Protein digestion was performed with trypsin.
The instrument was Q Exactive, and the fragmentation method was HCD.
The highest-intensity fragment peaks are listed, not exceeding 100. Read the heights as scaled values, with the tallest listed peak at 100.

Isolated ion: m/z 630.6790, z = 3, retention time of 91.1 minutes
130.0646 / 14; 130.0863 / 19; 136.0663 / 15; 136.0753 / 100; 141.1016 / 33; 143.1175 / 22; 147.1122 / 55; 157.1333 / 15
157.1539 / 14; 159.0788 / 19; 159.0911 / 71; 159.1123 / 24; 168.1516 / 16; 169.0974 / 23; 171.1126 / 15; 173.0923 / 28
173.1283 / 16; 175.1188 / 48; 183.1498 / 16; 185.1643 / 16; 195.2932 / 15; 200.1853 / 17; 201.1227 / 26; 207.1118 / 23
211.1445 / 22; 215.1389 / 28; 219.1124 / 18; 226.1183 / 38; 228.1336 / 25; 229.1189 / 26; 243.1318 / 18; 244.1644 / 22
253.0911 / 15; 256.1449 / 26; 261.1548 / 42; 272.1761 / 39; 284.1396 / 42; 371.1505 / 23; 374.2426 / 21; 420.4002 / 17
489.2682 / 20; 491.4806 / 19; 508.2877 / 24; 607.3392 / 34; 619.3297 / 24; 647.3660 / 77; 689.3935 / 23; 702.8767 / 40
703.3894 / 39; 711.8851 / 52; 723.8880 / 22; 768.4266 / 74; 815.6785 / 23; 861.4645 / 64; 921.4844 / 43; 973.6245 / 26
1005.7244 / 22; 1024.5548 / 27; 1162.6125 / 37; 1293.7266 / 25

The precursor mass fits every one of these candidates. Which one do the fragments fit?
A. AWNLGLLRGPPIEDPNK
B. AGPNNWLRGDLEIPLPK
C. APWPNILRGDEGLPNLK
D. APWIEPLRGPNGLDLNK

Candidate D: APWIEPLRGPNGLDLNK. In terms of matched b and y ions, the counts are 4 for A, 3 for B, 5 for C and 10 for D.

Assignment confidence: 0.99
Peak labels: y_1-NH3 (130.0863); a_2 (141.1016); y_1 (147.1122); imm W (159.0911); b_2 (169.0974); y_2 (261.1548); y_3 (374.2426); y_4 (489.2682); y_12^2 (647.3660); y_13-H2O^2 (702.8767); y_13^2 (711.8851); y_14^2 (768.4266); y_15^2 (861.4645); y_12 (1293.7266)